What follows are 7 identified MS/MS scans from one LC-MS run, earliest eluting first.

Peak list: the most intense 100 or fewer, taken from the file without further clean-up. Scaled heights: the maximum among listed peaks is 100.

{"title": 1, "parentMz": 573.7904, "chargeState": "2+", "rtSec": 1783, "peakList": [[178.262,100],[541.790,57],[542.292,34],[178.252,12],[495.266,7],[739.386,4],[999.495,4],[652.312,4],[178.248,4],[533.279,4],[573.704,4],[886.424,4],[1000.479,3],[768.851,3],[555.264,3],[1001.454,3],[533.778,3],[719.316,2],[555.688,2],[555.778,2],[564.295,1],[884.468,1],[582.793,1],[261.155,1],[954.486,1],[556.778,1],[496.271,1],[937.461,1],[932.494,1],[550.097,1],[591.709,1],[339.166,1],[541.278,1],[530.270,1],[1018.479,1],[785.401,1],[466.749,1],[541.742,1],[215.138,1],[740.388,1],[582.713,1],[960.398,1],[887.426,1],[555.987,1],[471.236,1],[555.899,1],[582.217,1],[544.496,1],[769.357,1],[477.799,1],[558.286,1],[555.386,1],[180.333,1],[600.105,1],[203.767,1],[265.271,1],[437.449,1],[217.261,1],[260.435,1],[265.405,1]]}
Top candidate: FIM(ox)FPFCLI
ID confidence: good, 90%
Elemental formula: C58H83N9O11S2; Calculated monoisotopic mass: 1145.5653 Da; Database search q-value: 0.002; Precursor neutral mass: 1145.566 Da; Residues whose order the peaks leave open: F6-I9
Peak identities:
- 261.155: b2
- 495.266: y4
- 496.271: y4 isotope
- 541.790: parent-CH4SO 2+
- 542.292: parent-CH4SO 2+ isotope
- 555.264: b4
- 652.312: b5
- 739.386: y6
- 740.388: y6 isotope
- 886.424: y7
- 887.426: y7 isotope
- 999.495: y8

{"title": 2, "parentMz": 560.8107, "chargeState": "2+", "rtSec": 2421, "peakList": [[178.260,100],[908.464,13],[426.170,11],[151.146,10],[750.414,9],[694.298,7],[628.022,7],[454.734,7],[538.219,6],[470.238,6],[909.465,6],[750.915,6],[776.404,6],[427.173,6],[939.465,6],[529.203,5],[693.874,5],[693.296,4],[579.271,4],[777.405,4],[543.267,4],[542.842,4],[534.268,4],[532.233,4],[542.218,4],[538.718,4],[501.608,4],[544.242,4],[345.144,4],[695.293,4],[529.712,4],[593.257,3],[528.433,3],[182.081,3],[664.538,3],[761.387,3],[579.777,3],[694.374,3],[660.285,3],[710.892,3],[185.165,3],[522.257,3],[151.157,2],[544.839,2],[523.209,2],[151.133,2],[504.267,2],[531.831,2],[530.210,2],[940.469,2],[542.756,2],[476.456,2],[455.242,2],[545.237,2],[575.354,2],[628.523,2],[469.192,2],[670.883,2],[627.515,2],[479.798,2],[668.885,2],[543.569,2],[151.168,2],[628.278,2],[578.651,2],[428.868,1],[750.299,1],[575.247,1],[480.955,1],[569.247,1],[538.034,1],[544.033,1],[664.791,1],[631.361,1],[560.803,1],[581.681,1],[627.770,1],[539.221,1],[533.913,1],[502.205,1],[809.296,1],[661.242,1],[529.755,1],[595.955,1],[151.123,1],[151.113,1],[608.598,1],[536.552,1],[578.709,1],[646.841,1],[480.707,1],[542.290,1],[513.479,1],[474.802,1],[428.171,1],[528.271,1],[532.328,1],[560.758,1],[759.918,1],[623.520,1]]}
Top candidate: IVFNIYHSK
ID confidence: good, 90%
Elemental formula: C54H81N13O13; Calculated monoisotopic mass: 1119.6077 Da; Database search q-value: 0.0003; Precursor neutral mass: 1119.607 Da; Residues whose order the peaks leave open: N4-I5, H7-K9
Peak identities:
- 185.165: a2
- 454.734: y7 2+
- 504.267: y8 2+
- 534.268: y4
- 750.414: b6
- 761.387: y6
- 908.464: y7
- 909.465: y7 isotope

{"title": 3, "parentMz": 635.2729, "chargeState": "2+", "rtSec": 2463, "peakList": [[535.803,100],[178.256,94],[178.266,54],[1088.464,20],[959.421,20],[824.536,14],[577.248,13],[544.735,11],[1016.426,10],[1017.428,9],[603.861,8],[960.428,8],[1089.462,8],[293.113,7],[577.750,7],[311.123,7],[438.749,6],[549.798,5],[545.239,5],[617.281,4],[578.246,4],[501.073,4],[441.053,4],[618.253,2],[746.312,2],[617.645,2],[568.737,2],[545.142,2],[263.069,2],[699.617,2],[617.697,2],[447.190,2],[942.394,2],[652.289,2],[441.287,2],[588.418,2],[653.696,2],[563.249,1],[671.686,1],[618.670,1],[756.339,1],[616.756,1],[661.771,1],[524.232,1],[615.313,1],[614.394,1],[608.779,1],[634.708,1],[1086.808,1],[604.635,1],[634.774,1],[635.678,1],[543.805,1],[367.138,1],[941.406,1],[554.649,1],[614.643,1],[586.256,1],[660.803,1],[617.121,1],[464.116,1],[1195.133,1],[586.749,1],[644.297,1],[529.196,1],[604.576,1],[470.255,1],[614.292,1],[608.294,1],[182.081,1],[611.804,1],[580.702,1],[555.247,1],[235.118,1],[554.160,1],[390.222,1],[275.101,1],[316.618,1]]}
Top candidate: EPNNYQNVEY
ID confidence: good, 90%
Elemental formula: C55H76N14O21; Calculated monoisotopic mass: 1268.5309 Da; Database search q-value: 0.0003; Precursor neutral mass: 1268.531 Da; Residues whose order the peaks leave open: E1-Y5, N7-V8
Peak identities:
- 182.081: y1
- 293.113: y2-H2O
- 311.123: y2
- 524.232: y4
- 618.253: b5
- 652.289: y5
- 746.312: b6
- 941.406: b8-H2O
- 942.394: b8-NH3
- 959.421: b8
- 960.428: b8 isotope
- 1088.464: b9
- 1089.462: b9 isotope

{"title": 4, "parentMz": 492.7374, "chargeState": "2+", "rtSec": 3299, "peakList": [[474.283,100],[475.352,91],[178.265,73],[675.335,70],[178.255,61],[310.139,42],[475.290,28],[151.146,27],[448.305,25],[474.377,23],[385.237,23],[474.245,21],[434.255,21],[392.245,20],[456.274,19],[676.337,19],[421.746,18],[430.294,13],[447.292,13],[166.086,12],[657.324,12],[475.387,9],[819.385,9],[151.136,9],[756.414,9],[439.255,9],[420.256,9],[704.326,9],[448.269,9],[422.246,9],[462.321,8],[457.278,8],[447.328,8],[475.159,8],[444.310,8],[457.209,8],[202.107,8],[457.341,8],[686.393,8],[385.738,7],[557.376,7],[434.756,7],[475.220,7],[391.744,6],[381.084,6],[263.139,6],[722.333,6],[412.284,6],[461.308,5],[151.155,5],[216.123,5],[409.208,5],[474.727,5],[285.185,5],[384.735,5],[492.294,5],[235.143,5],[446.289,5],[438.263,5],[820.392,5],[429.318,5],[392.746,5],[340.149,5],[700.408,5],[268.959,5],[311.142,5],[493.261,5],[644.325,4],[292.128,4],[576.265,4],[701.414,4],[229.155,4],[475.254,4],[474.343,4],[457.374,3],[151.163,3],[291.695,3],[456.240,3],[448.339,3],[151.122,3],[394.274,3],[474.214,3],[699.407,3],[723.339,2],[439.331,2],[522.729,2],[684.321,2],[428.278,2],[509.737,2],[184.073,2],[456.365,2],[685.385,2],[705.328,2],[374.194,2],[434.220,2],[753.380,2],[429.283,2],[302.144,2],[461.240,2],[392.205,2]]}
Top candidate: YVPESVGSF
ID confidence: firm, 99%
Elemental formula: C46H65N9O15; Calculated monoisotopic mass: 983.4600 Da; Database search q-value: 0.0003; Precursor neutral mass: 983.460 Da; Residues whose order the peaks leave open: Y1-V2, P3-S5, G7-S8
Peak identities:
- 166.086: y1
- 235.143: a2
- 263.139: b2
- 292.128: y3-H2O
- 310.139: y3
- 311.142: y3 isotope
- 409.208: y4
- 576.265: b5
- 657.324: b6-H2O
- 675.335: b6
- 676.337: b6 isotope
- 704.326: y7-H2O
- 705.328: y7-H2O isotope
- 722.333: y7
- 723.339: y7 isotope
- 819.385: b8
- 820.392: b8 isotope

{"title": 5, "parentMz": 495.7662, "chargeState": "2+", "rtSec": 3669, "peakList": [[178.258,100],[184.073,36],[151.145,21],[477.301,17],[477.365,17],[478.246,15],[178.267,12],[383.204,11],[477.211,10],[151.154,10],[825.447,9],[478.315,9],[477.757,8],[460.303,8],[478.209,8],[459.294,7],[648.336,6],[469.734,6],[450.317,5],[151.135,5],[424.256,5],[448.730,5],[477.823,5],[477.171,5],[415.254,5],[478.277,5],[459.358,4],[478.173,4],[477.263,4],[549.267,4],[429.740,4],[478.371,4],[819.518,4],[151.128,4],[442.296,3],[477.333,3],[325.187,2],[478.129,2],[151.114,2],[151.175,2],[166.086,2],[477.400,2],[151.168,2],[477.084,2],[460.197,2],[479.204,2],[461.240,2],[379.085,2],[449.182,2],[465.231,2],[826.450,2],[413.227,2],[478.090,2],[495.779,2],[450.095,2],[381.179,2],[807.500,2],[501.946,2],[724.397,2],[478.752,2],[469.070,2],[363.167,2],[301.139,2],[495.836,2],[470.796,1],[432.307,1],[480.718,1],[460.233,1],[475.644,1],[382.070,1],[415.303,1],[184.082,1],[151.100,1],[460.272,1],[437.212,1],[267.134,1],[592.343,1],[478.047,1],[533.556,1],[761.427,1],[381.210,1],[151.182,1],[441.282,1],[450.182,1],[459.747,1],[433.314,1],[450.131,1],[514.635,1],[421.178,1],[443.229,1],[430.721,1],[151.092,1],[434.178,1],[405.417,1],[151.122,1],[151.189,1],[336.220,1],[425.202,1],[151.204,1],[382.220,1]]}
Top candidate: NPIVSVNTF
ID confidence: good, 90%
Elemental formula: C45H71N11O14; Calculated monoisotopic mass: 989.5182 Da; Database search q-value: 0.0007; Precursor neutral mass: 989.518 Da; Residues whose order the peaks leave open: N1-I3, S5-V6
Peak identities:
- 166.086: y1
- 267.134: y2
- 325.187: b3
- 363.167: y3-H2O
- 381.179: y3
- 424.256: b4
- 549.267: y5-H2O
- 592.343: b6-H2O
- 648.336: y6-H2O
- 724.397: b7
- 761.427: y7-H2O
- 825.447: b8
- 826.450: b8 isotope

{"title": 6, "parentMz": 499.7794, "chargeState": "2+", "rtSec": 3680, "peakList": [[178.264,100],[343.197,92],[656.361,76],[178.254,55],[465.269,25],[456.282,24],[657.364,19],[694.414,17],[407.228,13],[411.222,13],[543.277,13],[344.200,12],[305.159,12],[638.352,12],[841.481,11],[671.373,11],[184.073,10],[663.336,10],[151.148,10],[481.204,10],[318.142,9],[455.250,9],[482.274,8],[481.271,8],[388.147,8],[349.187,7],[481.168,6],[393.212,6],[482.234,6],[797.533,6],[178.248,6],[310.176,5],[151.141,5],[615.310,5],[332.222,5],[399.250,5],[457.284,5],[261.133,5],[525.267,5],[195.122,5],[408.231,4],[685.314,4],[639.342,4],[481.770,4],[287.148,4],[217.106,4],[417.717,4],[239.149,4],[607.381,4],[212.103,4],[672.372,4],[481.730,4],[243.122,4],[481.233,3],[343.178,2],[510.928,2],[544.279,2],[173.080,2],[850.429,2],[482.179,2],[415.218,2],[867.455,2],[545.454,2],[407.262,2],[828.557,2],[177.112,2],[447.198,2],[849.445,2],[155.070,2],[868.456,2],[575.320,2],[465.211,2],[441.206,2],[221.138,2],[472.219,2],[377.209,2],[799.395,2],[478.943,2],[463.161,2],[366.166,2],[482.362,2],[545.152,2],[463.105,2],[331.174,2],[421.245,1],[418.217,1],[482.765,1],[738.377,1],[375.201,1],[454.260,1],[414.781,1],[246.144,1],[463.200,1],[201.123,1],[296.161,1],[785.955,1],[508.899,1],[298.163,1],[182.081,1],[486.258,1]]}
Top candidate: EVVSQIPNL
ID confidence: firm, 99%
Elemental formula: C44H75N11O15; Calculated monoisotopic mass: 997.5444 Da; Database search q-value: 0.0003; Precursor neutral mass: 997.544 Da; Residues whose order the peaks leave open: E1-V3
Peak identities:
- 201.123: a2
- 246.144: y2
- 310.176: b3-H2O
- 343.197: y3
- 344.200: y3 isotope
- 415.218: b4
- 456.282: y4
- 457.284: y4 isotope
- 525.267: b5-H2O
- 543.277: b5
- 544.279: b5 isotope
- 638.352: b6-H2O
- 656.361: b6
- 657.364: b6 isotope
- 671.373: y6
- 672.372: y6 isotope
- 849.445: b8-H2O
- 850.429: b8-NH3
- 867.455: b8
- 868.456: b8 isotope

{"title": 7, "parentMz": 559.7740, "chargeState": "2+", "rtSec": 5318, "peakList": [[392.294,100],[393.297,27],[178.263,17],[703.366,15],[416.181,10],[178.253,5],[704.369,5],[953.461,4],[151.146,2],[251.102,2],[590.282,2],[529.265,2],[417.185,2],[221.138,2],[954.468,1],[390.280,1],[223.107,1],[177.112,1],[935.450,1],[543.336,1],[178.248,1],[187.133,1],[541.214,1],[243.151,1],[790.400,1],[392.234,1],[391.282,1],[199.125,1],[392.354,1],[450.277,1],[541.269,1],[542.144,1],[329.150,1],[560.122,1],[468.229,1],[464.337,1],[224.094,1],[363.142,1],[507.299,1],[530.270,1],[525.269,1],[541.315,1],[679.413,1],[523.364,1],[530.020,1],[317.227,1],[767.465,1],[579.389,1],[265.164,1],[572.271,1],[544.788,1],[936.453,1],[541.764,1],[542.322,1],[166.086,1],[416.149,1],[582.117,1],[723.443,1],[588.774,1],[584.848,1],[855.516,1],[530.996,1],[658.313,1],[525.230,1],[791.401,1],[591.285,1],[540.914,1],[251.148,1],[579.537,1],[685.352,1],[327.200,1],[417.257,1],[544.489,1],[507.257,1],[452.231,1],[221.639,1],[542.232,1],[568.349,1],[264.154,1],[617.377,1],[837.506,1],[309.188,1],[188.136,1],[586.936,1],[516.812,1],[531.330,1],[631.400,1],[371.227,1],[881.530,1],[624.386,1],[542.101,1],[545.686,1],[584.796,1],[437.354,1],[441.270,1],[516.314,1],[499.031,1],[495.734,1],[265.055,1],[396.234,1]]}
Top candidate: EAIFEISYF
ID confidence: good, 90%
Elemental formula: C55H75N9O16; Calculated monoisotopic mass: 1117.5332 Da; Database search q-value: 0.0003; Precursor neutral mass: 1117.533 Da; Residues whose order the peaks leave open: E1-F4
Peak identities:
- 166.086: y1
- 329.150: y2
- 416.181: y3
- 417.185: y3 isotope
- 529.265: y4
- 530.270: y4 isotope
- 572.271: b5-H2O
- 590.282: b5
- 591.285: b5 isotope
- 658.313: y5
- 685.352: b6-H2O
- 703.366: b6
- 704.369: b6 isotope
- 790.400: b7
- 791.401: b7 isotope
- 935.450: b8-H2O
- 936.453: b8-H2O isotope
- 953.461: b8
- 954.468: b8 isotope

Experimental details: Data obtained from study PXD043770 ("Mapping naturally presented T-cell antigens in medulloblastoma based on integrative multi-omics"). Taxonomy: Homo sapiens. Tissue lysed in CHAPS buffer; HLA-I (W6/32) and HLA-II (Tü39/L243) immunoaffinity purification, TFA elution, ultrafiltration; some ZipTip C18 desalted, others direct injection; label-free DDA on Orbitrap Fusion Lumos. Recorded for this sample: material: brain tumor tissue; clinical group: medulloblastoma; extract: HLA class I immunoprecipitation (W6/32). No protease was added before measurement. Fragmentation was carried out by CID, with Orbitrap Fusion Lumos as the instrument.